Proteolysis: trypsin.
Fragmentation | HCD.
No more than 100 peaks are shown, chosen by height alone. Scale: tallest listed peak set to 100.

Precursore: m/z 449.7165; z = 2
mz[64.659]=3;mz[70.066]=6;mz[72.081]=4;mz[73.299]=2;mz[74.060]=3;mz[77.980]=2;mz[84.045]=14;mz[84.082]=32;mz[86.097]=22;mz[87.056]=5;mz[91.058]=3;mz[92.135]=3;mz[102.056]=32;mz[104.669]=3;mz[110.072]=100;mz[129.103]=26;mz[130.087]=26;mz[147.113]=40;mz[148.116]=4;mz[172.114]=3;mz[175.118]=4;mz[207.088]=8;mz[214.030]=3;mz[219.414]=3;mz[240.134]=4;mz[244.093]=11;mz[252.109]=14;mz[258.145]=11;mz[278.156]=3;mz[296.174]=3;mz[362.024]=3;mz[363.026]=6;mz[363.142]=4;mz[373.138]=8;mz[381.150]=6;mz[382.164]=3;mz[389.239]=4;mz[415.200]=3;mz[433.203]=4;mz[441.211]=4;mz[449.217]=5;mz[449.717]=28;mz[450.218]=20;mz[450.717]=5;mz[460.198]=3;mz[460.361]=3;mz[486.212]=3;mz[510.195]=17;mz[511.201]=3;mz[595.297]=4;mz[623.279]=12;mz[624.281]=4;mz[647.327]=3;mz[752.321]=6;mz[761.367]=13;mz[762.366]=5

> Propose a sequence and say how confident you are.
HNEELEK
Probability: 0.99

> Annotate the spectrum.
imm(E-H2O) 84.045
imm(K-NH3) 84.082
imm(L/I) 86.097
imm(N) 87.056
imm(E) 102.056
imm(H) 110.072
y1-H2O 129.103
y1-NH3 130.087
y1 147.113
y1 M+1 148.116
int. NE 244.093
b2 252.109
y2-H2O 258.145
b3-H2O 363.142
int. NEE 373.138
b3 381.150
y3 389.239
p++ 449.717
p++ M+1 450.218
p++ M+2 450.717
b4 510.195
b4 M+1 511.201
b5 623.279
b5 M+1 624.281
y5 647.327
b6 752.321
y6 761.367
y6 M+1 762.366

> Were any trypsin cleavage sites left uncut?
None present.

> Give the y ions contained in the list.
y1, y3, y5 and y6.

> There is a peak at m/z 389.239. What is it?
Ion y3 is the peak at m/z 389.239: the last 3 residues (LEK), charge 1+.